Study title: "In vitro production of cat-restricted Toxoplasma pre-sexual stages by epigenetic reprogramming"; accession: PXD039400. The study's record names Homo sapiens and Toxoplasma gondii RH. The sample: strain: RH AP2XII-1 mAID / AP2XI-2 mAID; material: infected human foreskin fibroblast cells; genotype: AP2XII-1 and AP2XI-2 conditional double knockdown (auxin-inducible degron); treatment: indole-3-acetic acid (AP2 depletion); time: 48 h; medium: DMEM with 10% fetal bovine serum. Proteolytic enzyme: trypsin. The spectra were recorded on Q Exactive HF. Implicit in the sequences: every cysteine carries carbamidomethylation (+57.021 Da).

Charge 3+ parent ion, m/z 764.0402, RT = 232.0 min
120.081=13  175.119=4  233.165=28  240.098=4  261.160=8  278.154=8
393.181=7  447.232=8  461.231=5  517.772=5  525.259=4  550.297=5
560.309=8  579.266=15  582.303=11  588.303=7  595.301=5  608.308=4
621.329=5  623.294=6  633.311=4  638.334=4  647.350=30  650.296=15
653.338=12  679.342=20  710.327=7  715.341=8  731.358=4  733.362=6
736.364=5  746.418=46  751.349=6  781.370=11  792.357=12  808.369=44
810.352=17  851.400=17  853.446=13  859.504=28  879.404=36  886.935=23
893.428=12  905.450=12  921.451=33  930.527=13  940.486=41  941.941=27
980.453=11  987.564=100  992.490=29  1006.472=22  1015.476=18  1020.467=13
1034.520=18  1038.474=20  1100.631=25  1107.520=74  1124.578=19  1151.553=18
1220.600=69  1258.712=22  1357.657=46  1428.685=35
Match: FIEQASWAHIDIAGTAWDMK (very strong)
Molecular formula: C105H152N26O30S; Theoretical neutral mass: 2289.0888 Da; Cleavages seen: 15 of 19; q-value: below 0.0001; Precursor neutral mass: 2289.099 Da; Residues the ladder does not order: F1-I2, E3-Q4, S6-W7, M19-K20
Annotation:
120.081=13[F immonium]  175.119=4[n/a]  233.165=28[a_2]  240.098=4[n/a]  261.160=8[b_2]  278.154=8[y_2]
393.181=7[y_3]  447.232=8[n/a]  461.231=5[n/a]  517.772=5[n/a]  525.259=4[n/a]  550.297=5[n/a]
560.309=8[n/a]  579.266=15[y_4]  582.303=11[n/a]  588.303=7[n/a]  595.301=5[n/a]  608.308=4[n/a]
621.329=5[n/a]  623.294=6[n/a]  633.311=4[n/a]  638.334=4[n/a]  647.350=30[n/a]  650.296=15[y_5]
653.338=12[n/a]  679.342=20[y_12++]  710.327=7[n/a]  715.341=8[n/a]  731.358=4[n/a]  733.362=6[b_13-NH3++]
736.364=5[n/a]  746.418=46[n/a]  751.349=6[y_6]  781.370=11[n/a]  792.357=12[n/a]  808.369=44[y_7]
810.352=17[n/a]  851.400=17[y_15++]  853.446=13[n/a]  859.504=28[n/a]  879.404=36[y_8]  886.935=23[y_16++]
893.428=12[n/a]  905.450=12[n/a]  921.451=33[n/a]  930.527=13[n/a]  940.486=41[n/a]  941.941=27[y_17-H2O++]
980.453=11[n/a]  987.564=100[n/a]  992.490=29[y_9]  1006.472=22[y_18-H2O++]  1015.476=18[y_18++]  1020.467=13[n/a]
1034.520=18[n/a]  1038.474=20[n/a]  1100.631=25[n/a]  1107.520=74[y_10]  1124.578=19[n/a]  1151.553=18[n/a]
1220.600=69[y_11]  1258.712=22[n/a]  1357.657=46[y_12]  1428.685=35[y_13]